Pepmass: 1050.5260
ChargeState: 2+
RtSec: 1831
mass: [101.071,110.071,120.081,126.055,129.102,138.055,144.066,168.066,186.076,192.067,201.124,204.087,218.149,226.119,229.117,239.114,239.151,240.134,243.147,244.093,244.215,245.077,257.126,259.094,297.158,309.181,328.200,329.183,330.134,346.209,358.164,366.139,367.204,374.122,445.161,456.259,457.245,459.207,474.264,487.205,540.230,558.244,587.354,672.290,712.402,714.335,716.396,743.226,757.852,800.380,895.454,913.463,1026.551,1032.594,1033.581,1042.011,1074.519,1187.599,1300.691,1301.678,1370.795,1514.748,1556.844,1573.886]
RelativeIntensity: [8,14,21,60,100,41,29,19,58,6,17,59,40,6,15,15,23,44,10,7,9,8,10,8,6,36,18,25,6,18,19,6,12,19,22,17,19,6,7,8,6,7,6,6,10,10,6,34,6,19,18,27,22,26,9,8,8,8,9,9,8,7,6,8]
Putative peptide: IDEEANKLLNEDEIQQKA (99%)
PTMs: none
Theoretical neutral mass: 2099.0382 Da
Intensity explained: 35%
Backbone bonds with an ion: 13 of 17
Observed mass: 2099.037 Da
Stretches of unproven order: I1-D2, N10-D12, K17-A18
Peak labels: y2 (218.149), b8 (913.463), y3-NH3 (329.183), int(DEEA) (445.161), b9 (1026.551), int(DEE) (374.122), y4-NH3 (457.245), b3 (358.164), b7 (800.380), b8-H2O (895.454), y3 (346.209), y3-H2O (328.200), y4-H2O (456.259), a2 (201.124), b2 (229.117), y11 (1300.691), y10 (1187.599), parent-NH3++ (1042.011), b4 (487.205), y9 (1074.519), immonium Q (101.071), b5 (558.244), y4 (474.264), y5 (587.354), y6 (716.396), b5-H2O (540.230), b6 (672.290), a4 (459.207)

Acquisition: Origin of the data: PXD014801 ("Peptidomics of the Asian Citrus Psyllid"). Sample species: Diaphorina citri. Was there a digestion step? No, the peptides were measured without protease treatment. The instrument in this experiment was Orbitrap Fusion Lumos.